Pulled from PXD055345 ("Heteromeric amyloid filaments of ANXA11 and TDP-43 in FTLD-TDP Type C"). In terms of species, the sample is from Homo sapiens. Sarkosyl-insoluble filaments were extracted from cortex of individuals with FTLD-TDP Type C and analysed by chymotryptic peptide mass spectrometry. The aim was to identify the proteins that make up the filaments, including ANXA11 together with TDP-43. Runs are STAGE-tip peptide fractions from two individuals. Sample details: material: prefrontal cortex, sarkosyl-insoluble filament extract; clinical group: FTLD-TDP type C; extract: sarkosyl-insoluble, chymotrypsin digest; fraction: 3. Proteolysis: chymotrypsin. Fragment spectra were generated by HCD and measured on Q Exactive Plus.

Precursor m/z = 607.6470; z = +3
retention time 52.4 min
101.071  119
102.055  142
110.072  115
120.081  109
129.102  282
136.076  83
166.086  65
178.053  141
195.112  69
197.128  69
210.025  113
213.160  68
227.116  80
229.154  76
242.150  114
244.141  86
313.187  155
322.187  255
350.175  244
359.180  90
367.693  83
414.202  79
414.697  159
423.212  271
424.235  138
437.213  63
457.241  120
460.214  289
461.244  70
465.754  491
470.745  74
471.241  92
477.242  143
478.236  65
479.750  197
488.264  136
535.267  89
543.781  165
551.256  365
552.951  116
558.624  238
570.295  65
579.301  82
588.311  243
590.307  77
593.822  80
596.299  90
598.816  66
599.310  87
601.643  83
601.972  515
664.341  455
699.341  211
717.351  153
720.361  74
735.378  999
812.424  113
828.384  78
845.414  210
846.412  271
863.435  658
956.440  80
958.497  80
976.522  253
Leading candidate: SRSEKEQLQALNDRF - 99%
Mods: none | Theoretical neutral mass: 1819.9177 Da | Precursor mass error: +0.8 ppm | Bond coverage: 12 of 14 | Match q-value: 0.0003 | Protein match: Neurofilament heavy polypeptide (NEFH, P12036) | Position in protein: 94-108 | Measured neutral mass: 1819.919 Da | Order not fixed by the main ion series: S1-R2, S3-E4
Annotation: 101.071 [Imm-Q], 102.055 [Imm-E], 120.081 [Imm-F], 166.086 [y1], 227.116 [b2-NH3], 242.150 [int. QL], 244.141 [b2], 313.187 [int. LQA], 322.187 [y2], 350.175 [b6-H2O²⁺], 359.180 [b6²⁺], 414.202 [b7-H2O²⁺], 414.697 [b7-NH3²⁺], 423.212 [b7²⁺], 437.213 [y3], 460.214 [b4], 470.745 [b8-H2O²⁺], 471.241 [b8-NH3²⁺], 479.750 [b8²⁺], 535.267 [b9-NH3²⁺], 543.781 [b9²⁺], 551.256 [y4], 570.295 [b5-H2O], 579.301 [b10²⁺], 588.311 [b5], 601.643 [parent-H2O³⁺], 601.972 [parent-NH3³⁺], 664.341 [y5], 699.341 [b6-H2O], 717.351 [b6], 735.378 [y6], 828.384 [b7-NH3], 845.414 [b7], 846.412 [y7-NH3], 863.435 [y7], 958.497 [b8], 976.522 [y8]